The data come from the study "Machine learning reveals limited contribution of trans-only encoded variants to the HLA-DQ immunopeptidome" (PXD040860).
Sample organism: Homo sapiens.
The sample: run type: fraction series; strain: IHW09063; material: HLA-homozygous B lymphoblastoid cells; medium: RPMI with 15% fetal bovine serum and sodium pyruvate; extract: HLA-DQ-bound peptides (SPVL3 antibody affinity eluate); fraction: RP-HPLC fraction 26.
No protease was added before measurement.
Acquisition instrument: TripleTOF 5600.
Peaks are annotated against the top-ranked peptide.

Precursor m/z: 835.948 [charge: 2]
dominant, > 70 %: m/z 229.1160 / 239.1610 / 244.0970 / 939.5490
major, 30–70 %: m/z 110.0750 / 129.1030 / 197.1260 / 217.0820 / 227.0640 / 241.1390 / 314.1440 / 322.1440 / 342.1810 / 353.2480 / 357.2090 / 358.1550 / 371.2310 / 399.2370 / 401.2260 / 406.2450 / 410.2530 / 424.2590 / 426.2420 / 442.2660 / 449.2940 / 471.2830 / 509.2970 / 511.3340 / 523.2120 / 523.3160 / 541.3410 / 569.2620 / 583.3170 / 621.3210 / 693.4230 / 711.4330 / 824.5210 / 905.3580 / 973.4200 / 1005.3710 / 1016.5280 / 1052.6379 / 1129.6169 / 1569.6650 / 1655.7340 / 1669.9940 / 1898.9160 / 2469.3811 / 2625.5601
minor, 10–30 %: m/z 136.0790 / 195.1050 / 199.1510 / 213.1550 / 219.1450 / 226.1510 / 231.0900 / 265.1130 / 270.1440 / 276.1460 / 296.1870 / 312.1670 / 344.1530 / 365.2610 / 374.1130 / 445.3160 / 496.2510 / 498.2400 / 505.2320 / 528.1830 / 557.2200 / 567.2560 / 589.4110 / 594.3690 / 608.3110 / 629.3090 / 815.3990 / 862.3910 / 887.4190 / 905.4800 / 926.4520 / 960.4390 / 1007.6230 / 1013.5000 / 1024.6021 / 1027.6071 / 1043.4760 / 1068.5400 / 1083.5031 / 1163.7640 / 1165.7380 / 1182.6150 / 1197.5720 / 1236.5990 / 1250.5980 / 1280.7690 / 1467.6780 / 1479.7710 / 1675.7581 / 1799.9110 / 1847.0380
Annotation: 244.0970 y2-18, 374.1130 y3-17, 424.2590 b4-18, 442.2660 b4, 523.3160 b5-18, 541.3410 b5, 693.4230 b7-18, 711.4330 b7, 824.5210 b8, 939.5490 b9, 960.4390 y8, 1052.6379 b10, 1165.7380 b11, 1280.7690 b12
Assignment: EAKLVGILDILDEEN
Conf.: secure
Modifications: none
Calculated monoisotopic mass: 1669.8774 Da
Bond coverage: 8 of 14
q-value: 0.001
Protein's organism: Homo sapiens
Precursor neutral mass: 1669.881 Da